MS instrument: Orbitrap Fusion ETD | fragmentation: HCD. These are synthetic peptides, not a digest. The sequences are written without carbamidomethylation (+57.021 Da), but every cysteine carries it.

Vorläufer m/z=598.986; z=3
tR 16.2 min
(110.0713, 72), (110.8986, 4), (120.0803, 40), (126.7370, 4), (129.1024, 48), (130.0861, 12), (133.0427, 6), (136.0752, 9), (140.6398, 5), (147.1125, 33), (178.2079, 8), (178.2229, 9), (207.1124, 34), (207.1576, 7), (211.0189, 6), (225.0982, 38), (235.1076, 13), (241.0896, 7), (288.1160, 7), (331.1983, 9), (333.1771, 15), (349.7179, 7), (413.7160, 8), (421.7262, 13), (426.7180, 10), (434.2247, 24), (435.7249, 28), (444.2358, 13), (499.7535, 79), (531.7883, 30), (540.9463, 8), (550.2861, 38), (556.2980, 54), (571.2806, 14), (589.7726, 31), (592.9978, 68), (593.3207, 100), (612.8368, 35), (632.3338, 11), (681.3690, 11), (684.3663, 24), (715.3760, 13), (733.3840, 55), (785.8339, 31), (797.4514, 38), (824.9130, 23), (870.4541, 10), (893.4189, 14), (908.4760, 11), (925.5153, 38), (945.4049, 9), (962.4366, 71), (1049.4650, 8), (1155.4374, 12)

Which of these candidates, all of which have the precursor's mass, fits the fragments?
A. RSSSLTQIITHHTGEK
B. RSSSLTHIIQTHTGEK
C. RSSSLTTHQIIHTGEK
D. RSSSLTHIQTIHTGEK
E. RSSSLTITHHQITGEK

Best fit: C
Number of matched b and y ions: 8 for A, 8 for B, 15 for C, 10 for D and 6 for E.

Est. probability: 0.99
Peak annotations: H immonium = 110.07; y1-H2O = 129.10; y1-NH3 = 130.09; y1 = 147.11; internal TGE = 288.12; y3 = 333.18; b8-H2O²⁺ = 426.72; y4 = 434.22; b8²⁺ = 435.72; b9²⁺ = 499.75; y9²⁺ = 531.79; b10²⁺ = 556.30; y5 = 571.28; b11²⁺ = 612.84; b6 = 632.33; b12²⁺ = 681.37; y6 = 684.37; b7-H2O = 715.38; b7 = 733.38; y7 = 797.45; y8-NH3 = 908.48; y8 = 925.52